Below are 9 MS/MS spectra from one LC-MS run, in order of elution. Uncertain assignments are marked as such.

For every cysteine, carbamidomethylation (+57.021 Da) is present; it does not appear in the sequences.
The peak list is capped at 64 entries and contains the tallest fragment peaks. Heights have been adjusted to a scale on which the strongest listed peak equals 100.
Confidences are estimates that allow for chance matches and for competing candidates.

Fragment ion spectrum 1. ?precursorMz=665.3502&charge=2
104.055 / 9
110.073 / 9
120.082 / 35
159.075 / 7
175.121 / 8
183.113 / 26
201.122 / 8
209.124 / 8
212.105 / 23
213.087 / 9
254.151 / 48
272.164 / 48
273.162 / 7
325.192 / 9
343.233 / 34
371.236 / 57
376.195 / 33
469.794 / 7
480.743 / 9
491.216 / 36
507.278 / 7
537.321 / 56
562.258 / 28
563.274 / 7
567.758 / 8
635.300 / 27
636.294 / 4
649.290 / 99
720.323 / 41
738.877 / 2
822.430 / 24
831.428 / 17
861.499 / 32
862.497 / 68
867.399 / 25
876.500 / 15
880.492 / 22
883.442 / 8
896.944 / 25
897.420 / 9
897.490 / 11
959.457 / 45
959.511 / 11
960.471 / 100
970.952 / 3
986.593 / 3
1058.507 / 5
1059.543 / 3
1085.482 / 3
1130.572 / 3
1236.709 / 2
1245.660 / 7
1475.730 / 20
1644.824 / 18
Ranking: {"ISAVPNIPS[Phospho]PVR": "high"}
PTMs: phosphorylation on S9; Elemental formula: C56H97N16O19P; Matched intensity: 31%
Annotation: {"371.236": "b4", "537.321": "y5-H3PO4", "272.164": "b3", "254.151": "b3-H2O", "959.457": "b9", "861.499": "b9-H3PO4", "635.300": "y5", "183.113": "b2-H2O", "325.192": "internal PNI", "175.121": "y1", "201.122": "b2"}

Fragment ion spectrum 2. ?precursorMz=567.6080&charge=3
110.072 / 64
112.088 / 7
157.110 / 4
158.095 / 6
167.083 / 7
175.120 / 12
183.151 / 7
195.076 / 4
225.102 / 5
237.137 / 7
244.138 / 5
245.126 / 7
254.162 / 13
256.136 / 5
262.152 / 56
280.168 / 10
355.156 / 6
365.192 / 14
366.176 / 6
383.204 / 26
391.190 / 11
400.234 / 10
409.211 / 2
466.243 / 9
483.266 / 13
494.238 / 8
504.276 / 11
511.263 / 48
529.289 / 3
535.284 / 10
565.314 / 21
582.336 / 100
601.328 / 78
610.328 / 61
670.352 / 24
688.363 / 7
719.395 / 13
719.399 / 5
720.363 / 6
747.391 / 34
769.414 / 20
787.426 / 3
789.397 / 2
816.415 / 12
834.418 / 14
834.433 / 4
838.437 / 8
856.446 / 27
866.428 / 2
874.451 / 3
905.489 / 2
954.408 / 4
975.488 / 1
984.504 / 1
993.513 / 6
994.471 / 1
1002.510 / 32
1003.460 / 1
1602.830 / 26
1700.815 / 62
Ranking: {"RPEQVHSVS[Phospho]PIESR": "fairly high"}
PTMs: phosphorylation on S9; Elemental formula: C68H114N23O26P; Matched intensity: 82%
Annotation: {"582.336": "a5", "601.328": "y5", "110.072": "imm. H", "1700.815": "p", "610.328": "b5", "262.152": "y2", "511.263": "b4", "747.391": "b6", "1002.510": "b9-H3PO4", "856.446": "y8-H3PO4", "383.204": "b3", "670.352": "y6-H3PO4", "769.414": "y7-H3PO4", "365.192": "b3-H2O", "834.418": "b7", "483.266": "a4", "254.162": "b2", "719.395": "a6", "816.415": "b7-H2O", "175.120": "y1", "391.190": "y3", "504.276": "y4", "494.238": "b4-NH3", "237.137": "b2-NH3", "245.126": "y2-NH3", "112.088": "imm. R-NH3", "993.513": "y9-H3PO4", "366.176": "b3-NH3", "158.095": "y1-NH3", "256.136": "b4²⁺", "244.138": "y2-H2O", "157.110": "y1-H2O"}

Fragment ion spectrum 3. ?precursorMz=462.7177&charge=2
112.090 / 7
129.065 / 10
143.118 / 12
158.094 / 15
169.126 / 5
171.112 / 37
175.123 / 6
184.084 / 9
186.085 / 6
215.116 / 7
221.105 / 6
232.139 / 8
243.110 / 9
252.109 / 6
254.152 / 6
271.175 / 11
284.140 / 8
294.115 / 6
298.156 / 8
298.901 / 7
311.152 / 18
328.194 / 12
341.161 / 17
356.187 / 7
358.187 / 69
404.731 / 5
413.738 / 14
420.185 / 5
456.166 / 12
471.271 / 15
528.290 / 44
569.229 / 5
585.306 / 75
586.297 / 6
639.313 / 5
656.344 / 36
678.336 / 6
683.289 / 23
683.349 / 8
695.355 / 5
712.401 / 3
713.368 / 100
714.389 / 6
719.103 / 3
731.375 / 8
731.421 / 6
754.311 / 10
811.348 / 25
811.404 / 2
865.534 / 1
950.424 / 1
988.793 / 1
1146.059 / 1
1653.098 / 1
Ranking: {"IGAGGLGS[Phospho]GR": "high"}
PTMs: phosphorylation on S8; Elemental formula: C34H62N13O15P; Matched intensity: 71%
Annotation: {"713.368": "y9-H3PO4", "585.306": "y7-H3PO4", "358.187": "y4-H3PO4", "528.290": "y6-H3PO4", "171.112": "b2", "656.344": "y8-H3PO4", "811.348": "y9", "683.289": "y7", "158.094": "y1-NH3", "471.271": "y5-H3PO4", "413.738": "p-H3PO4²⁺", "143.118": "a2", "456.166": "y4", "754.311": "y8", "129.065": "internal GA", "243.110": "internal GAGG", "232.139": "y2", "215.116": "y2-NH3", "356.187": "b5", "186.085": "internal GAG"}

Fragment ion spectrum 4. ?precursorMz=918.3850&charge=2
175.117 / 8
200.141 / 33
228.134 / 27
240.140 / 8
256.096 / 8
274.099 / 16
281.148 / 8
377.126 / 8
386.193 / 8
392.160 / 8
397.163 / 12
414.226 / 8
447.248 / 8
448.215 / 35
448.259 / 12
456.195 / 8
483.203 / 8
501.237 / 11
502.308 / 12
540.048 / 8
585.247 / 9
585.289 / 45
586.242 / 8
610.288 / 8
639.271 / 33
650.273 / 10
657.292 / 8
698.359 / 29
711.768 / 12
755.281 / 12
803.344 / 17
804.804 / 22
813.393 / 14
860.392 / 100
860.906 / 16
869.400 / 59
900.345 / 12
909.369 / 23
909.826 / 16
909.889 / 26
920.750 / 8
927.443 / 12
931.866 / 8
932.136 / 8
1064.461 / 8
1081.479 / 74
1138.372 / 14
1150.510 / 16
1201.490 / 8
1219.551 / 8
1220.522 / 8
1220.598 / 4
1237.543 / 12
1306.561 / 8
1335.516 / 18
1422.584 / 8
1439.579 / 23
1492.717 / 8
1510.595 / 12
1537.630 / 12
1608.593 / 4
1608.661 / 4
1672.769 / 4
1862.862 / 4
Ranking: {"NIADSSS[Phospho]PGNDIHGSER": "fairly high"}
PTMs: phosphorylation on S7; Elemental formula: C69H111N24O33P; Matched intensity: 34%
Annotation: {"869.400": "p-H3PO4²⁺", "448.215": "y4", "200.141": "a2", "698.359": "y6", "228.134": "b2", "909.369": "p-H2O²⁺", "804.804": "y15²⁺", "1335.516": "y12", "1150.510": "y11-H3PO4", "813.393": "y7", "927.443": "y8", "1237.543": "y12-H3PO4", "501.237": "b5", "1064.461": "y10-NH3", "175.117": "y1", "657.292": "b7-H3PO4", "1422.584": "y13"}

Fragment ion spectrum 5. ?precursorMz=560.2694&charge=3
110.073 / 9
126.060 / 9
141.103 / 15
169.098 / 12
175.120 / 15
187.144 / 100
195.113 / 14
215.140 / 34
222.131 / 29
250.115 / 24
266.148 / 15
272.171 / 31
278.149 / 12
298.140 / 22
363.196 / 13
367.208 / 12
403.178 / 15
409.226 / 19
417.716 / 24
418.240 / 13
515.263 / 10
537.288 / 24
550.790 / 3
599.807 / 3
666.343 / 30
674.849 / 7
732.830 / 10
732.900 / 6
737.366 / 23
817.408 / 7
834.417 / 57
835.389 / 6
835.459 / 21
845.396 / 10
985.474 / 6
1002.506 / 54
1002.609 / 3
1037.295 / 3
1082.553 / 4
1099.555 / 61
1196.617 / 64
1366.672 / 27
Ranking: {"TIST[Phospho]PPPAPAEQHPR": "low", "TIS[Phospho]TPPPAPAEQHPR": "low"}
Annotation for the first candidate: {"187.144": "a2", "1196.617": "y11", "1099.555": "y10", "834.417": "y7", "1002.506": "y9", "215.140": "b2", "272.171": "y2", "666.343": "y5", "1366.672": "y13-H3PO4", "537.288": "y4", "417.716": "y7²⁺", "737.366": "y6", "298.140": "internal PAE", "409.226": "y3", "266.148": "internal PPA", "175.120": "y1", "141.103": "internal PA-CO", "195.113": "internal PP", "169.098": "internal PA", "732.830": "y13²⁺", "845.396": "b8", "110.073": "imm. H", "817.408": "y7-NH3", "985.474": "y9-NH3", "1082.553": "y10-NH3"}

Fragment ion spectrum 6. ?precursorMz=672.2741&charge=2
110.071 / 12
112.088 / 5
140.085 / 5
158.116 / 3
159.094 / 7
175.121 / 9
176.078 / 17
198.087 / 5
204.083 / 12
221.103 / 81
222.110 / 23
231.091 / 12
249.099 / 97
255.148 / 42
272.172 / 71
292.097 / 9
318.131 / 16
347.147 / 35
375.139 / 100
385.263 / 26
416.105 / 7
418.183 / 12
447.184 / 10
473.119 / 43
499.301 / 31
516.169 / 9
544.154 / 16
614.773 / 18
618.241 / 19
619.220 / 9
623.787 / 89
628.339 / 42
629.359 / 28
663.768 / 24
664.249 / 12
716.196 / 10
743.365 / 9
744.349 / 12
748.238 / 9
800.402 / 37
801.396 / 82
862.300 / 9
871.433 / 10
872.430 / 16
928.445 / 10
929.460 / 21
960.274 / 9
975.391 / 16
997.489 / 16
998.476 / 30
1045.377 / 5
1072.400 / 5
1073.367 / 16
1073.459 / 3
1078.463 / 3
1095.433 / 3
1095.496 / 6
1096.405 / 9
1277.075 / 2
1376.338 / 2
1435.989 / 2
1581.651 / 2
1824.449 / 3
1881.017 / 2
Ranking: {"[Gln->pyro-Glu]-QHS[Phospho]GAGDENLPR": "high"}
PTMs: cyclisation to pyroglutamate on the N-terminus and phosphorylation on S3; Elemental formula: C51H79N18O23P; Matched intensity: 54%
Annotation: {"375.139": "b4-H3PO4", "249.099": "b2", "221.103": "a2", "272.172": "y2", "473.119": "b4", "255.148": "y2-NH3", "628.339": "y5", "800.402": "y7", "499.301": "y4", "385.263": "y3", "663.768": "p-NH3²⁺", "544.154": "b5", "997.489": "y10-H3PO4", "110.071": "imm. H", "231.091": "b2-H2O", "928.445": "y9", "871.433": "y8", "716.196": "b7", "175.121": "y1", "743.365": "y6", "112.088": "imm. R-NH3", "1095.433": "y10"}

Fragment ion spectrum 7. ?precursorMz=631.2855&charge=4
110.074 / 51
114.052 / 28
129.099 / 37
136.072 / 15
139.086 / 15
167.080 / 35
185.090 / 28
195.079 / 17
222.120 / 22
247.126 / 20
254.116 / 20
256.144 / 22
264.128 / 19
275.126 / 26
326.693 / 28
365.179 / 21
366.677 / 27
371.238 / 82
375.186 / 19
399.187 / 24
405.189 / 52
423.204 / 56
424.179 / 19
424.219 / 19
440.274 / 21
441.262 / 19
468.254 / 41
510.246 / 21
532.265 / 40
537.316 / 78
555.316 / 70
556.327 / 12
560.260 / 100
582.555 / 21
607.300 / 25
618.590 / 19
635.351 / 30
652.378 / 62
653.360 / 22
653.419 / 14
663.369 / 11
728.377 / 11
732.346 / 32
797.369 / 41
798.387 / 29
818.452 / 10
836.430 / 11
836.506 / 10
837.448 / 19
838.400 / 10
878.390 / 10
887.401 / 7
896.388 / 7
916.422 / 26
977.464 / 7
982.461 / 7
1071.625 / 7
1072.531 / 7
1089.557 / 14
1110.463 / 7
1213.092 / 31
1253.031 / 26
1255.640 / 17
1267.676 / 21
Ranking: {"[Acetyl]-AATHHPAS[Phospho]PTGGKPSSPS[Phospho]PPSPVR": "medium", "[Acetyl]-AATHHPAS[Phospho]PTGGKPSS[Phospho]PSPPSPVR": "very low"}
Annotation for the first candidate: {"560.260": "b5", "371.238": "y3", "537.316": "y5-H2O", "555.316": "y5", "652.378": "y6", "423.204": "b4", "405.189": "b4-H2O", "110.074": "imm. H", "797.369": "b8-H3PO4", "532.265": "a5", "167.080": "b2-H2O", "635.351": "y6-NH3", "185.090": "b2", "326.693": "y6²⁺", "275.126": "internal HH", "916.422": "y8", "399.187": "b8-H3PO4²⁺", "1089.557": "y11-H3PO4", "818.452": "y8-H3PO4"}

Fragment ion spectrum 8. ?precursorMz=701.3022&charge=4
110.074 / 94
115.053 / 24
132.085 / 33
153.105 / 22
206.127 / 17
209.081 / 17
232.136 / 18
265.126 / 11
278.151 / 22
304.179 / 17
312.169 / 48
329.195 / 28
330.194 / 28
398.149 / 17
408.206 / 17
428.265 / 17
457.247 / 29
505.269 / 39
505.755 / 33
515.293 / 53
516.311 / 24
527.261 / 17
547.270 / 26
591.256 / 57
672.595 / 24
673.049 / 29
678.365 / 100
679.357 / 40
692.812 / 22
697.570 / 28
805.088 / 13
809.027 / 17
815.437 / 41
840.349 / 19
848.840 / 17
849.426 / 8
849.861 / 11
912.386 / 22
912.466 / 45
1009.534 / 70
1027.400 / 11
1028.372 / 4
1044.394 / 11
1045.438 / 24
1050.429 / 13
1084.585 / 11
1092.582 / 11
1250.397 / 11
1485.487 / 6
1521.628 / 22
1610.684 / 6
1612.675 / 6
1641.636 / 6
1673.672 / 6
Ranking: {"NCDQSRPADHTAMQT[Phospho]PPHYSVPGR": "medium", "NCDQSRPADHT[Phospho]AMQTPPHYSVPGR": "very low"}
Annotation for the first candidate: {"678.365": "y6", "110.074": "imm. H", "1009.534": "y9", "591.256": "b10²⁺", "515.293": "y5", "312.169": "y3-NH3", "912.466": "y8", "815.437": "y7", "505.269": "y9²⁺", "329.195": "y3", "912.386": "b8-NH3", "840.349": "b7-H2O", "206.127": "y4-NH3²⁺", "408.206": "y7²⁺", "428.265": "y4", "1027.400": "b9-NH3", "1092.582": "y10-H3PO4", "1612.675": "b14"}

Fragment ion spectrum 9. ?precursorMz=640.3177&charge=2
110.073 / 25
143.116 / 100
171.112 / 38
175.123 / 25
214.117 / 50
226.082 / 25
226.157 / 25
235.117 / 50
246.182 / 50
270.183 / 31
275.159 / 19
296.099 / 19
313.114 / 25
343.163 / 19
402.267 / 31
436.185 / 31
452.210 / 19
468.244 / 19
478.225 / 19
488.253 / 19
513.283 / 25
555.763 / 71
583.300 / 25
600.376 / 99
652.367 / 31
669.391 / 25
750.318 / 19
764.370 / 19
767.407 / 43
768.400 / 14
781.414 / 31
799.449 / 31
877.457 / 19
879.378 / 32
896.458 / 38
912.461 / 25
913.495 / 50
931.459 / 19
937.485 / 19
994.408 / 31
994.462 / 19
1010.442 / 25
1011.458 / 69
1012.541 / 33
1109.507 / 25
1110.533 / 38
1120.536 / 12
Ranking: {"GIVNES[Phospho]PTGVVK": "high"}
PTMs: phosphorylation on S6; Elemental formula: C52H91N14O21P; Matched intensity: 32%
Annotation: {"143.116": "a2", "600.376": "y6", "246.182": "y2", "171.112": "b2", "879.378": "y8-NH3", "270.183": "b3", "402.267": "y4", "912.461": "y9-H3PO4", "669.391": "y7-H3PO4", "1010.442": "y9", "1109.507": "y10"}

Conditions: The study asks how abscisic acid signalling through protein phosphorylation changes during after-ripening, when barley seed dormancy is lost. Phosphoproteomes of embryos from barley grains were compared. Sample conditions: organism: Hordeum vulgare; material: seed embryo; extract: phosphopeptide enrichment (HAMMOC). Peptides were produced with trypsin as the protease. Acquisition was done on TripleTOF 5600.